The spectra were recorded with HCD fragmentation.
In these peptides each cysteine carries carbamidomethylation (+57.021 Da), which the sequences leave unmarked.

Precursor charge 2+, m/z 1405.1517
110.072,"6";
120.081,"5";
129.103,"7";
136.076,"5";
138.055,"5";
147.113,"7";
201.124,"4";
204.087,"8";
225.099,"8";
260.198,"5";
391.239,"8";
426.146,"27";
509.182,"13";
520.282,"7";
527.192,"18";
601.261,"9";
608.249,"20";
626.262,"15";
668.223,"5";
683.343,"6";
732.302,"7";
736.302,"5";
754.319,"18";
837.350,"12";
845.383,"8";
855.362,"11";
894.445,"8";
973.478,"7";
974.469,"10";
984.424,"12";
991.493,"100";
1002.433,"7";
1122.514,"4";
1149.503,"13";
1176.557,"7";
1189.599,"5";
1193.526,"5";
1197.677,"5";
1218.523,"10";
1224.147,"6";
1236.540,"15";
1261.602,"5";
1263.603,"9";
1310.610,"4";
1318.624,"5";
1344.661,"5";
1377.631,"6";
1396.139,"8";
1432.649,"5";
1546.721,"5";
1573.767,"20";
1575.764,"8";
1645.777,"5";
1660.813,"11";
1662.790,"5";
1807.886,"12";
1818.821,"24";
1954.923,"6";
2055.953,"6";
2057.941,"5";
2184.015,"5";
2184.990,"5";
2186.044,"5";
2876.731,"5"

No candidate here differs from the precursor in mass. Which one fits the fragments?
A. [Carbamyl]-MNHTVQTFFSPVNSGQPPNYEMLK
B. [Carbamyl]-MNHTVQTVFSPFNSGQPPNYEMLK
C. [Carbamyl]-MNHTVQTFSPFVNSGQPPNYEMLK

A, [Carbamyl]-MNHTVQTFFSPVNSGQPPNYEMLK. Matching b and y ions: 25 for A, 19 for B and 21 for C.

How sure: 99%
Annotation: 991.49 y8, 1818.82 b16, 608.25 b5-H2O, 1573.77 y14, 754.32 b6, 1236.54 b10, 626.26 b5, 1149.50 b9, 509.18 b4-H2O, 1807.89 y16, 837.35 b7-H2O, 984.42 b8-H2O, 855.36 b7, 1660.81 y15, 1218.52 b10-H2O, 974.47 y8-NH3, 601.26 int(PPNYE), 1263.60 y11, 894.45 y7, 1396.14 prec-H2O^2, 391.24 y3, 1002.43 b8, 1176.56 y10, 973.48 y8-H2O, 147.11 y1, 732.30 int(PPNYEM), 129.10 y1-H2O, 520.28 y4, 1377.63 y12, 683.34 y5, 2055.95 y18, 110.07 immonium H, 1954.92 y17, 1432.65 b12, 260.20 y2, 120.08 immonium F, 2184.02 y19, 136.08 immonium Y, 1546.72 b13, 201.12 int(TV)